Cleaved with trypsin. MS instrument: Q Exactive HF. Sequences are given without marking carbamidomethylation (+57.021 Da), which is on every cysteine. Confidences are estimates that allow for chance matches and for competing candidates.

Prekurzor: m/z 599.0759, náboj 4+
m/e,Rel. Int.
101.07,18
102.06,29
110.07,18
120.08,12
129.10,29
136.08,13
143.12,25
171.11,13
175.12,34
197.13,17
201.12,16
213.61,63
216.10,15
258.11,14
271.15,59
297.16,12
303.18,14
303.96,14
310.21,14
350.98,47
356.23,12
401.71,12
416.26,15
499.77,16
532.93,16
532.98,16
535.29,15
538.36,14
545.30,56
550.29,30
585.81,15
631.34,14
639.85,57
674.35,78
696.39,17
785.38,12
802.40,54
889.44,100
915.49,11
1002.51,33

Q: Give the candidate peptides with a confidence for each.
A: QKVPAQQLQEAGILSQEELQR
ID confidence: 99%

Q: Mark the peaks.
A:
m/z 175.12: y1
m/z 303.18: y2
m/z 416.26: y3
m/z 545.30: y4
m/z 674.35: y5
m/z 802.40: y6
m/z 401.71: y6^2
m/z 889.44: y7
m/z 1002.51: y8
m/z 356.23: b3
m/z 639.85: b12^2
m/z 696.39: b13^2
m/z 785.38: y6-NH3
m/z 120.08: b2-H2O^2
m/z 631.34: b12-NH3^2
m/z 101.07: a1
m/z 143.12: internal-GI-CO
m/z 171.11: internal-GI
m/z 197.13: internal-VP
m/z 201.12: internal-LS
m/z 216.10: internal-SQ
m/z 258.11: internal-QE
m/z 297.16: internal-PAQ
m/z 102.06: immonium E